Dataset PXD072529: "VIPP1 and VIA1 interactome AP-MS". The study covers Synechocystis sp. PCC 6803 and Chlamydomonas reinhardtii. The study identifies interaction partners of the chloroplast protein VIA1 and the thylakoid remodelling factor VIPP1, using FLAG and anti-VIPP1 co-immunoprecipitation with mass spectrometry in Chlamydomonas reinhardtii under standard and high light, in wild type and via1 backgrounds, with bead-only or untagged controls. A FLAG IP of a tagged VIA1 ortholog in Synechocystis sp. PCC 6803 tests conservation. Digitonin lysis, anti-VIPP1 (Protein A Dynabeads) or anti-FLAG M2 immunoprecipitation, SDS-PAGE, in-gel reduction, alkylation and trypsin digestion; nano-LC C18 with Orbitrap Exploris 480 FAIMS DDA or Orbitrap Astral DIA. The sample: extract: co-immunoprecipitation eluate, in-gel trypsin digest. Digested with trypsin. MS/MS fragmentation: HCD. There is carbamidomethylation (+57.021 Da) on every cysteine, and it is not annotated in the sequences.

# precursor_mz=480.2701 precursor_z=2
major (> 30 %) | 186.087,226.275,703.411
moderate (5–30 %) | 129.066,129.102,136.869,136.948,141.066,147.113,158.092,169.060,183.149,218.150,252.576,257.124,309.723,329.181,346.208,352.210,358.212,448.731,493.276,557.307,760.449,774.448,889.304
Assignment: GQAPIFQAK (confidence 99%)
Modified residues: none
Formula: C44H70N12O12
Theoretical neutral mass: 958.5236 Da
Error: +2.1 ppm
Matched intensity: 66%
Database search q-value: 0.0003
Species: Chlamydomonas reinhardtii
Peak assignments: 129.102: y1-18, 147.113: y1, 158.092: a2, 169.060: b2-17, 186.087: b2, 218.150: y2, 257.124: b3, 329.181: y3-17, 346.208: y3, 352.210: y6^2, 358.212: PIF internal, 493.276: y4, 557.307: PIFQA internal, 703.411: y6, 774.448: y7